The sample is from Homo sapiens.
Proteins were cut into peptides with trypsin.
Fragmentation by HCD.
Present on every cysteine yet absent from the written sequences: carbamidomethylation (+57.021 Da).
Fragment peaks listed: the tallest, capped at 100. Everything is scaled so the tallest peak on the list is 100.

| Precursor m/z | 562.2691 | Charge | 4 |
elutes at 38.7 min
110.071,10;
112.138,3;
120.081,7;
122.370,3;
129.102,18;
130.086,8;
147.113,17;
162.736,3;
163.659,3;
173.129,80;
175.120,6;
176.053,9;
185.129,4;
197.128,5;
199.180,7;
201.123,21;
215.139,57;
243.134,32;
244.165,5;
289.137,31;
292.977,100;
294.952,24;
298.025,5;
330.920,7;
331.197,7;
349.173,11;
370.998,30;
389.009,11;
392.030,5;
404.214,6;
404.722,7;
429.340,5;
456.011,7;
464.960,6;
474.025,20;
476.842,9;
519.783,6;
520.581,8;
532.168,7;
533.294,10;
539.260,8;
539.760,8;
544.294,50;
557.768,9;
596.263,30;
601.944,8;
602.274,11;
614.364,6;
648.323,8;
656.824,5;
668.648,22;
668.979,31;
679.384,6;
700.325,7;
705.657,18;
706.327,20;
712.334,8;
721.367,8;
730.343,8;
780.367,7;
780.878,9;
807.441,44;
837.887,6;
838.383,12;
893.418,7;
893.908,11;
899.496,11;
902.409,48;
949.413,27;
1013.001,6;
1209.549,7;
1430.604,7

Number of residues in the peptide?
The peptide is 20 residues long.

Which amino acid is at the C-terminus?
Residue: lysine (K).

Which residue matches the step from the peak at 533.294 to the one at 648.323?
Spacing 115.029 -> aspartate (D), residue mass 115.027.

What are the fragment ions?
imm. H	110.071
y1-H2O	129.102
y1-NH3	130.086
y1	147.113
a2	215.139
b2	243.134
y3	349.173
y14³⁺	520.581
y5	533.294
y10²⁺	539.260
y10²⁺ isotope	539.760
prec-H2O⁴⁺	557.768
y11-NH3²⁺	596.263
y16³⁺	601.944
y16³⁺ isotope	602.274
y6	648.323
y18³⁺	668.648
y18³⁺ isotope	668.979
y14²⁺	780.367
y15²⁺	837.887
y15²⁺ isotope	838.383
y16-NH3²⁺	893.908
y16²⁺	902.409
y9	949.413

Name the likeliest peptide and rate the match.
LESLEDTHIMKGEDDALSDK (0.99)

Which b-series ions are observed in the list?
b2.